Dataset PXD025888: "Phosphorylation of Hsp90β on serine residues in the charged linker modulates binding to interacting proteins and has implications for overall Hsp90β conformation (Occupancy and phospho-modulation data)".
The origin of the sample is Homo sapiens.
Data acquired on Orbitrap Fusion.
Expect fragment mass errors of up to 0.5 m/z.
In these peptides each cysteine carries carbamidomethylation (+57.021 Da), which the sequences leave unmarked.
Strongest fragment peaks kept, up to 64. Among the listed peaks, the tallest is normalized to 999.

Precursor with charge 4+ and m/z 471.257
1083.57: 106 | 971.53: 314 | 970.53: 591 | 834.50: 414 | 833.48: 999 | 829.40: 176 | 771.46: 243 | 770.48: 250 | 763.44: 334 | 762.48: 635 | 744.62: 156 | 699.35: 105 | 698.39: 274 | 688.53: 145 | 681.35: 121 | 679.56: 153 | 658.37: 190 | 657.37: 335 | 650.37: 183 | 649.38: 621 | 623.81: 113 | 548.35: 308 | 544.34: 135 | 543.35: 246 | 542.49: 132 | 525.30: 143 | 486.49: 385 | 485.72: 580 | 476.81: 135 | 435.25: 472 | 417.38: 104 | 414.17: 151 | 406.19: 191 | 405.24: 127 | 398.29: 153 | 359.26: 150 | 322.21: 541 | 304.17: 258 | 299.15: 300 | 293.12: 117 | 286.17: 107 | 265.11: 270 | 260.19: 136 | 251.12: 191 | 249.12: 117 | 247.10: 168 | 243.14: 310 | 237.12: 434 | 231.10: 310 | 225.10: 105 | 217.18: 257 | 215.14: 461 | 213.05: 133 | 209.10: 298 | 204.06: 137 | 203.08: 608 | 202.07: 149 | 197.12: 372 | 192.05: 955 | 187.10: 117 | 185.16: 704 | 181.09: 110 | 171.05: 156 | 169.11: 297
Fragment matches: 185.16 y1, 237.12 a2, 247.10 b2-H2O, 265.11 b2, 304.17 y2-H2O, 322.21 y2, 417.38 y7++, 435.25 y3, 476.81 y8-H2O++, 485.72 y8++, 525.30 b8++, 542.49 y9++, 548.35 y4, 623.81 y10++, 649.38 y5, 650.37 y5 13C, 679.56 y11-H2O++, 688.53 y11++, 762.48 y6, 763.44 y6 13C, 833.48 y7, 834.50 y7 13C, 970.53 y8, 971.53 y8 13C, 1083.57 y9
Putative peptide: YTELEYIHALTLLHR[Label:13C(6)15N(4)]
Match confidence: 99%
Runners-up: nothing close
PTMs: a heavy SILAC label on R15 | Elemental formula: C81[13C]6H134N18[15N]4O24 | Backbone bonds with an ion: 12 of 14 | Protein: Exocyst complex component 4 (EXOC4, Q96A65) | Position in protein: 920-934 | Neutral mass: 1880.999 Da | Order not shown by the fragments: Y1-T2, E3-L4